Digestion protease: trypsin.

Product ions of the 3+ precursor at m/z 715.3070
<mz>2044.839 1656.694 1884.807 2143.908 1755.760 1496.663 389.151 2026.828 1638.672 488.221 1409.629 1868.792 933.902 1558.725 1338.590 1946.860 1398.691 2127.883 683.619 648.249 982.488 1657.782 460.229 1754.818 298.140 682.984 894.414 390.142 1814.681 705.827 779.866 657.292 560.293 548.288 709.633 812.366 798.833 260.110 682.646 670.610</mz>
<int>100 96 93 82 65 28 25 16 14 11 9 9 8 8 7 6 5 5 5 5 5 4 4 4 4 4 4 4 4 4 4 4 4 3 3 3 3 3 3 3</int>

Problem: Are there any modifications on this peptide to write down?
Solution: Yes, it carries carbamidomethylation on C2, carbamidomethylation on C5 and phosphorylation on Y8.

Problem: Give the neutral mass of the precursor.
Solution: In daltons, 2142.899, from (m/z − 1.00728) × 3.

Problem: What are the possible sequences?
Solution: VC[Carbamidomethyl]EVC[Carbamidomethyl]SAY[Phospho]LGLHDNDRR
Assignment confidence: confident

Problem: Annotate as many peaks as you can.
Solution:
2044.839 y16
1656.694 y13
1884.807 y15
2143.908 p
1755.760 y14
1496.663 y12
389.151 b3
2026.828 y16-H2O
1638.672 y13-H2O
488.221 b4
1409.629 y11
933.902 y15-H2O²⁺
1338.590 y10
648.249 b5
982.488 y8
682.984 p-H3PO4³⁺ isotope
560.293 y4
548.288 y9²⁺
709.633 p-NH3³⁺
812.366 y6
260.110 b2
682.646 p-H3PO4³⁺

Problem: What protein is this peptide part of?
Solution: Putative RNA-binding protein Luc7-like 1 (LUC7L, Q9NQ29), residues 189 to 205; number of other genes with the same peptide: 1.

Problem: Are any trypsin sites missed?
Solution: The number of missed sites is 1: after R16.

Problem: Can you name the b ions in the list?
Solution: b2, b3, b4 and b5.